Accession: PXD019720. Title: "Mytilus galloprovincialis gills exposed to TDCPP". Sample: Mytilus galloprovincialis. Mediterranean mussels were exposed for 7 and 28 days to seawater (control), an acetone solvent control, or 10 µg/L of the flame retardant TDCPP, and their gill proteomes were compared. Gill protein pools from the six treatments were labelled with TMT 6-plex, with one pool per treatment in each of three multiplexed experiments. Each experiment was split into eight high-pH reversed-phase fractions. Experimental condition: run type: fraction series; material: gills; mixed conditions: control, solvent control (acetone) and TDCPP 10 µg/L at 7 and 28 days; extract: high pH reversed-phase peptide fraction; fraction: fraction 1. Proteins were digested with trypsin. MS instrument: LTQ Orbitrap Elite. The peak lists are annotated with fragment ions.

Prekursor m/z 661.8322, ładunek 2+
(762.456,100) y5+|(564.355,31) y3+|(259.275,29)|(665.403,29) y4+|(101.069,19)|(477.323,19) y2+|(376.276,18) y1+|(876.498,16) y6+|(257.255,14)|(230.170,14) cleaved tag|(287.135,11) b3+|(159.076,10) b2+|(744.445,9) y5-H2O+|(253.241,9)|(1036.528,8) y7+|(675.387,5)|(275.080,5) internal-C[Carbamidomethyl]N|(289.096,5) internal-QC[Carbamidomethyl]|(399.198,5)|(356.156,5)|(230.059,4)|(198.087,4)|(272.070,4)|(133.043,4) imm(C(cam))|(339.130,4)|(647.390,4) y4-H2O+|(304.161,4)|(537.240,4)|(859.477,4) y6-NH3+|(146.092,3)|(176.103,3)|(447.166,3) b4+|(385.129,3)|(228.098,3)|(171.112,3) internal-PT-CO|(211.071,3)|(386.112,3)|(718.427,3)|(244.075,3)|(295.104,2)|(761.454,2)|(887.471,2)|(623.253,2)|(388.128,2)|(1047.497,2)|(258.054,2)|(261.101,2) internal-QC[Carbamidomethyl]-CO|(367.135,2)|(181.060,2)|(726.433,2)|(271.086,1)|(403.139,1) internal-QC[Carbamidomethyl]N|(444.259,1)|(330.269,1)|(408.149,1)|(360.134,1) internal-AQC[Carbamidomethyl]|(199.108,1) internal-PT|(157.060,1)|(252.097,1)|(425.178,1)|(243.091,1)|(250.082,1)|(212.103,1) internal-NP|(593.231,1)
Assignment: SAQC[Carbamidomethyl]NPTSTK[TMT6plex]
ID confidence: high
Chemical formula: C50[13C]4H92N15[15N]O20S | Calculated monoisotopic mass: 1321.6499 Da | Precursor mass error: -0.0 ppm | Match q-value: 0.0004 | Protein: Uncharacterized protein (MGAL_10B014293, A0A8B6FVG8) | Protein positions: 108-117 | Organism: Mytilus galloprovincialis